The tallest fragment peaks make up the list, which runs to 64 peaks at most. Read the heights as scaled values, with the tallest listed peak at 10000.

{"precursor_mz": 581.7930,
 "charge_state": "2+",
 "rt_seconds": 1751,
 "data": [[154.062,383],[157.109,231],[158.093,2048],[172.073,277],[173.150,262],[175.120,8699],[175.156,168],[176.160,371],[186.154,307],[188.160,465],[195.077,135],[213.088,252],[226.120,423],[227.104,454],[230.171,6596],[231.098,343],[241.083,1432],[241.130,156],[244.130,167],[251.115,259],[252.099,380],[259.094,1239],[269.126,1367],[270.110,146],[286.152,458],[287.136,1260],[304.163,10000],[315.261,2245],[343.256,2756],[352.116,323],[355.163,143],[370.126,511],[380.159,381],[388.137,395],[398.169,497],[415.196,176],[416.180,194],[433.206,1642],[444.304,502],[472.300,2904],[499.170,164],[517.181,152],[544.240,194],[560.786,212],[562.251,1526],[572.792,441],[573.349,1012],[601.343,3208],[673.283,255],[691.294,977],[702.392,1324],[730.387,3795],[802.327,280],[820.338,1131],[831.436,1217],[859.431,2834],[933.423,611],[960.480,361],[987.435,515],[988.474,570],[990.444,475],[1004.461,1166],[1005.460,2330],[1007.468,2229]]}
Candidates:
1. [+229.1629]-IEEEEER | 0.85
2. [+229.1629]-LEEEEER | 0.10
Formula: C45[13C]4H80N11[15N]O20 | Monoisotopic mass: 1161.5716 Da | Precursor error: -0.2 ppm | Explained intensity: 81% | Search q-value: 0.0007 | Precursor neutral mass: 1161.571 Da | Residues whose order the peaks leave open: none
Assigned peaks, assuming the first:
157.109 y(1)-H2O
158.093 y(1)-NH3
175.120 y(1)
230.171 tag ion
231.098 int(EE-CO)
241.083 int(EE-H2O)
259.094 int(EE)
286.152 y(2)-H2O
287.136 y(2)-NH3
304.163 y(2)
315.261 a(1)
343.256 b(1)
370.126 int(EEE-H2O)
388.137 int(EEE)
415.196 y(3)-H2O
416.180 y(3)-NH3
433.206 y(3)
444.304 a(2)
472.300 b(2)
517.181 int(EEEE)
544.240 y(4)-H2O
562.251 y(4)
572.792 precursor-H2O 2+
573.349 a(3)
601.343 b(3)
673.283 y(5)-H2O
691.294 y(5)
702.392 a(4)
730.387 b(4)
802.327 y(6)-H2O
820.338 y(6)
831.436 a(5)
859.431 b(5)
960.480 a(6)
988.474 b(6)

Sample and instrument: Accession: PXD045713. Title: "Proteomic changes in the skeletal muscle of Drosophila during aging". organism=Drosophila melanogaster. Sample conditions: run type: fraction series; strain: w1118; material: thorax (skeletal muscle), male; mixed conditions: age 1 week and 8 weeks; fraction: 11. Proteolytic enzyme: trypsin. Fragment spectra were generated by HCD and measured on Orbitrap Fusion.